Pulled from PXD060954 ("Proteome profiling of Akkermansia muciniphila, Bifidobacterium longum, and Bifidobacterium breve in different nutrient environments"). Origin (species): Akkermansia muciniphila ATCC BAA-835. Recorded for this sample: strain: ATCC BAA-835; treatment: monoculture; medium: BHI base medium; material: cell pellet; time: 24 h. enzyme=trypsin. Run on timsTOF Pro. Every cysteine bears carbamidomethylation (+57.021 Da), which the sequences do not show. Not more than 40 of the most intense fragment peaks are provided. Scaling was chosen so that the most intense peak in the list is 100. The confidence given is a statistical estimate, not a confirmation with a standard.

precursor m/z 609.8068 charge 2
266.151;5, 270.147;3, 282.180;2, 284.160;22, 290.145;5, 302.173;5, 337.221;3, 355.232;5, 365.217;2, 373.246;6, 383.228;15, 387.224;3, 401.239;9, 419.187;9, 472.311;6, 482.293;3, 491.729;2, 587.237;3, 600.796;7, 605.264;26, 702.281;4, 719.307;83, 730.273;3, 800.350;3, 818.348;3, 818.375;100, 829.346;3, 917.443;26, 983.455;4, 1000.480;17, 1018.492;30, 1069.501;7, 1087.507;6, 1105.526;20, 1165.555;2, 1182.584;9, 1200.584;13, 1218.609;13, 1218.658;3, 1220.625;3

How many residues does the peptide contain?
10 residues.

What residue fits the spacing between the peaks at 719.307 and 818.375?
The match is valine (V): gap 99.068, residue mass 99.068.

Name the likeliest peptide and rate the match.
1. LSTVVNWEDR | confident

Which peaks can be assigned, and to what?
b3-H2O	284.160
y2	290.145
b3	302.173
a4	373.246
b4-H2O	383.228
internal STVV	387.224
b4	401.239
y3	419.187
b5-H2O	482.293
p-H2O^2	600.796
y4	605.264
y5-NH3	702.281
y5	719.307
y6	818.375
y7	917.443
y8-H2O	1000.480
y8	1018.492
y9-H2O	1087.507
y9	1105.526
p	1218.609

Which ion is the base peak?
Ion: y6. m/z: 818.375. Corresponds to the last 6 residues (VNWEDR), charge 1+.

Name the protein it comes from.
Beta-ketoacyl-[acyl-carrier-protein] synthase III (fabH, B2UPJ0), residues 153 to 162.

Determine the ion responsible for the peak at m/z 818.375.
Ion y6 is the peak at m/z 818.375: the last 6 residues (VNWEDR), charge 1+.